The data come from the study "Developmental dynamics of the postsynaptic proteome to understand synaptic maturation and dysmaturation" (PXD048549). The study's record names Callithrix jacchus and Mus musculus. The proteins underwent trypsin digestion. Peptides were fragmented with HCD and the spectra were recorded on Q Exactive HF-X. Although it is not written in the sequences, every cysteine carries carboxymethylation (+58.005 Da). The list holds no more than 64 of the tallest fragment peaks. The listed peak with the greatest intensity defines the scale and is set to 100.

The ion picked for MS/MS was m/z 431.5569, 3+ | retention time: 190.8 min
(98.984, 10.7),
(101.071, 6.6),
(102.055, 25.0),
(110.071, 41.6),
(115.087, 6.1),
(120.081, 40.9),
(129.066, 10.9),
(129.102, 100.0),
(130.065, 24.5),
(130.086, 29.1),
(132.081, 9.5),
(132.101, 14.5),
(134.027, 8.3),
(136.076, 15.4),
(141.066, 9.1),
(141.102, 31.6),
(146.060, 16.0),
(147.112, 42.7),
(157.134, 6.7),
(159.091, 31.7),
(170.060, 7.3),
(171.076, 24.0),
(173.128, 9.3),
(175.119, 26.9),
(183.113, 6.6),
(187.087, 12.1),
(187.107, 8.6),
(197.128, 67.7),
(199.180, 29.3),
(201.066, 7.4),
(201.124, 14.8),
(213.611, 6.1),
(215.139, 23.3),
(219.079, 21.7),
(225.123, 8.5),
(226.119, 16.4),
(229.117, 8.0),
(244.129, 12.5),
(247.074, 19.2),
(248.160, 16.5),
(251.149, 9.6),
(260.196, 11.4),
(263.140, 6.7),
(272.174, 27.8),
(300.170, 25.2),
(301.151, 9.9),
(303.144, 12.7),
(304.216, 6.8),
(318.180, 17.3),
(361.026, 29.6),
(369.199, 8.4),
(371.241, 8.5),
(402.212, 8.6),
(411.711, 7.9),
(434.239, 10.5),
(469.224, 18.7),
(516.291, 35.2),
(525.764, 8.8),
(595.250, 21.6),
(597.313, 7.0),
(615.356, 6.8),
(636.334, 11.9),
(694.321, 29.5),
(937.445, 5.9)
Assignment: ELLDKVCWTK (confident, 99%)
Bonds covered: 8 of 9 | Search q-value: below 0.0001 | From protein: Amine oxidase (MAOB, F7IRJ7)
What each peak is: 147.112: y_1; 248.160: y_2; 434.239: y_3; 595.250: y_4; 694.321: y_5; 411.711: y_6++; 937.445: y_7; 469.224: y_7++; 525.764: y_8++; 300.170: b_5++; 129.102: y_1-H2O; 130.086: y_1-NH3; 225.123: b_2-H2O; 102.055: a_1; 215.139: a_2; 159.091: imm W